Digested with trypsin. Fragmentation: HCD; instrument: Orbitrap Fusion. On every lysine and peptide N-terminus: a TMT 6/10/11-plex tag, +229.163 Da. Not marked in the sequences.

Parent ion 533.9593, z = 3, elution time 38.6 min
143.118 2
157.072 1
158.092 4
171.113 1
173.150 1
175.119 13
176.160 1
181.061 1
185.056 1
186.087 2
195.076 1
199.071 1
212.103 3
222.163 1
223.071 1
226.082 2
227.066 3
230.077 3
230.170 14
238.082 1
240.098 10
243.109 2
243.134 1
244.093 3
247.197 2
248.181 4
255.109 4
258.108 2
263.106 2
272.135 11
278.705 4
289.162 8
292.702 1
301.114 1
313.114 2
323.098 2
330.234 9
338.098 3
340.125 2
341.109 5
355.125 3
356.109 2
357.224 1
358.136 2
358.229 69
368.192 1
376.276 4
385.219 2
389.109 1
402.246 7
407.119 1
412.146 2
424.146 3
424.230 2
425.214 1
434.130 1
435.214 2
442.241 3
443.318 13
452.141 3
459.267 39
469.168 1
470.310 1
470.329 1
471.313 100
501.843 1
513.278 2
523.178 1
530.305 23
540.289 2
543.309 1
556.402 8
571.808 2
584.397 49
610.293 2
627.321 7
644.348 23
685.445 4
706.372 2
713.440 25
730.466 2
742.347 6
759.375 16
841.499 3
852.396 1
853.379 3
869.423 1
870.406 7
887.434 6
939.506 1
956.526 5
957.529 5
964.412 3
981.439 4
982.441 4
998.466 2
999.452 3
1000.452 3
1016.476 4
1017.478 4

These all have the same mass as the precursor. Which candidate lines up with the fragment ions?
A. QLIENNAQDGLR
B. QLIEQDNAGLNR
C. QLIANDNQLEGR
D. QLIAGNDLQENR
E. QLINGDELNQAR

(B)
Matched b and y ions stand at 7 for A, 15 for B, 5 for C, 6 for D and 5 for E.

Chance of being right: 99%
Peak labels: 143.12 -> internal GL-CO, 158.09 -> y1-NH3, 171.11 -> internal GL, 175.12 -> y1, 186.09 -> internal NA, 230.08 -> internal DN, 230.17 -> cleaved tag, 240.10 -> internal EQ-H2O, 243.11 -> internal NAG, 243.13 -> internal IE, 244.09 -> internal QD, 258.11 -> internal EQ, 272.14 -> y2-NH3, 289.16 -> y2, 301.11 -> internal DNA, 330.23 -> a1, 358.14 -> internal QDN, 358.23 -> b1, 385.22 -> y3-NH3, 402.25 -> y3, 435.21 -> y8-H2O++, 442.24 -> y4-NH3, 443.32 -> a2, 459.27 -> y4, 471.31 -> b2, 513.28 -> y5-NH3, 530.31 -> y5, 556.40 -> a3, 584.40 -> b3, 627.32 -> y6-NH3, 644.35 -> y6, 685.45 -> a4, 713.44 -> b4, 742.35 -> y7-NH3, 759.38 -> y7, 841.50 -> b5, 869.42 -> y8-H2O, 870.41 -> y8-NH3, 887.43 -> y8, 939.51 -> b6-NH3, 956.53 -> b6, 957.53 -> b6 M+1, 998.47 -> y9-H2O, 999.45 -> y9-NH3, 1000.45 -> y9-NH3 M+1, 1016.48 -> y9, 1017.48 -> y9 M+1